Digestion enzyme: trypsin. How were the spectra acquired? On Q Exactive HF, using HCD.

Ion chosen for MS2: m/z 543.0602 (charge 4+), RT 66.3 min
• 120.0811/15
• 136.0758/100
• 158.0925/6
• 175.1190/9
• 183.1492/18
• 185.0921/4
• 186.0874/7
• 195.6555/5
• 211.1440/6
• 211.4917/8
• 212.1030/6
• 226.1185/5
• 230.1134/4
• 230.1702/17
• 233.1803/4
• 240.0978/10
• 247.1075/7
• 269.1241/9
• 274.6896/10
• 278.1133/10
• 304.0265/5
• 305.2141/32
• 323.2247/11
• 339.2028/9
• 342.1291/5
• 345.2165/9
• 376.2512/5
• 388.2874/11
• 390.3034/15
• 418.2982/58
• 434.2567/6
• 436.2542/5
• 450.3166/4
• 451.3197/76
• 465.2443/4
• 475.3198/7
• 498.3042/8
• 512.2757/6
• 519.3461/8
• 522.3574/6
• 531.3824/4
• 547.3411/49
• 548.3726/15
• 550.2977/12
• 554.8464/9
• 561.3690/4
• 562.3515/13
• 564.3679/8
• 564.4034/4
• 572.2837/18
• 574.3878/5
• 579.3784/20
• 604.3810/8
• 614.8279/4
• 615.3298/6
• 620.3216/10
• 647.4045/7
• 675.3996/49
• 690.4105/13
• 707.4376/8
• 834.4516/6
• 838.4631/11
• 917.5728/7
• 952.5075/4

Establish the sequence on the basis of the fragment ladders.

Precursor at m/z 543.0602 and 4+, hence neutral mass 2168.212 Da.

y series from the C-terminal end, starting value H2O + H+ (19.018):
y1 451.3197: +432.3019 = K(+304.21)
y2 579.3784: +128.0587 = Q
y3 707.4376: +128.0592 = Q
y5 917.5728: +210.1352 = a gap that could be L/I + P
What remains between the final y ion and the whole peptide (MH+)? 1251.65 = a gap, left open

b-ion series, N-terminus onward, starting at 1.007 (a proton):
b1 418.2982: +417.2909 = L/I with the terminal +304.21
b2 547.3411: +129.0429 = E
b3 675.3996: +128.0585 = Q
b4 838.4631: +163.0635 = Y
b5 952.5075: +114.0444 = N

Between the cleavages of b 952.5075 and y 917.5728, by the precursor mass: 300.15 = a gap, left open

Partial sequence: (tmtpro)-LEQYN(300.15 Da)(210.1352 Da)QQK(tmtpro). Each L may be isoleucine.

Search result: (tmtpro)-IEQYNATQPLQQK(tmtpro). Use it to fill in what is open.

- ATQ: calculated 300.143, observed 300.15
- PL: calculated 210.137, observed 210.1352
The whole peptide comes to 2168.209 Da, against 2168.212 measured.

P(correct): 0.99
Fragment assignments:
136.0758	imm Y
451.3197	y1
418.2982	b1
547.3411	b2
675.3996	b3
305.2141	whole tag
579.3784	y2
183.1492	internal PL-28
390.3034	a1
562.3515	y2-17
690.4105	y3-17
838.4631	b4
278.1133	internal YN
339.2028	internal QPL
707.4376	y3
519.3461	a2
647.4045	a3
917.5728	y5
186.0874	internal NA
211.1440	internal PL
158.0925	internal NA-28
212.1030	internal TQ-18
226.1185	internal QP
230.1134	internal TQ
561.3690	y2-18
952.5075	b5